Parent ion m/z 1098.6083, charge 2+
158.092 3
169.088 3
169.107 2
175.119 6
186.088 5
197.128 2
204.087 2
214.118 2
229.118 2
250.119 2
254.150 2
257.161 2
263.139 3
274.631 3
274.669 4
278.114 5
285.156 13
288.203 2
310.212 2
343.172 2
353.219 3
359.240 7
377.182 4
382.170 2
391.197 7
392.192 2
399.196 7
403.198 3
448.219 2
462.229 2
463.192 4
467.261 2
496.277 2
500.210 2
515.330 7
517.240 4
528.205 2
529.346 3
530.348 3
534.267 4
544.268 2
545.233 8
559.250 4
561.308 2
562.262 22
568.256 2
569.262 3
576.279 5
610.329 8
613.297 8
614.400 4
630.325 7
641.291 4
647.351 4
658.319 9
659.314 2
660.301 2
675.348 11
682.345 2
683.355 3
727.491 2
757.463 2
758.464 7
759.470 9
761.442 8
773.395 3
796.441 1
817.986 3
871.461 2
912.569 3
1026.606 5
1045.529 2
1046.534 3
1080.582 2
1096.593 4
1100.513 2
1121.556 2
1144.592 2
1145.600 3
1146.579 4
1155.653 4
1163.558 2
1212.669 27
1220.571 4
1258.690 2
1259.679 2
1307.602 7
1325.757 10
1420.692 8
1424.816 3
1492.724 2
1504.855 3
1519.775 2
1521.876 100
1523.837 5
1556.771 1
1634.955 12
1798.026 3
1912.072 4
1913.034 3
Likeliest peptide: NAVNYLPVIGENGQIVGVAIR
Confidence in the match: 99%
Calculated mass: 2195.2063 Da
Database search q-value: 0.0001
Organism: Psylliodes chrysocephalus
Observed mass: 2195.202 Da
Residues the ladder does not order: N1-A2, G13-Q14, G17-V18
Marked peaks:
m/z 1521.876: y15
m/z 1212.669: y12
m/z 562.262: b5
m/z 285.156: b3
m/z 1634.955: y16
m/z 675.348: b6
m/z 1325.757: y13
m/z 658.319: b6-NH3
m/z 761.442: y15++
m/z 545.233: b5-NH3
m/z 391.197: int NYL
m/z 399.196: b4
m/z 515.330: y5
m/z 359.240: y3
m/z 175.119: y1
m/z 278.114: int NY
m/z 186.088: b2
m/z 1026.606: y10
m/z 534.267: a5
m/z 614.400: y6
m/z 1912.072: y18
m/z 377.182: int VNY
m/z 647.351: a6
m/z 1155.653: y11
m/z 1424.816: y14
m/z 912.569: y9
m/z 1798.026: y17
m/z 158.092: a2
m/z 1504.855: y15-NH3
m/z 817.986: y16++
m/z 448.219: int AVNY
m/z 727.491: y7
m/z 310.212: int LPV
m/z 382.170: b4-NH3
m/z 214.118: int VN
m/z 250.119: int NY-CO
m/z 197.128: int PV
m/z 871.461: b8
m/z 288.203: y2
m/z 496.277: int PVIGE
m/z 257.161: a3

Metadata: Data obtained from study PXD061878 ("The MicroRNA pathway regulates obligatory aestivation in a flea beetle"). Sampled organism(s): Psylliodes chrysocephalus. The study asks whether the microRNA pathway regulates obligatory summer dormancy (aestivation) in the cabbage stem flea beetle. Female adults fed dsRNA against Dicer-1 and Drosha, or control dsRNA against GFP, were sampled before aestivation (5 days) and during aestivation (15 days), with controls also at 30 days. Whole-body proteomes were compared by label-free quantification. The protease used was trypsin. Instrument: Q Exactive (fragmentation by HCD).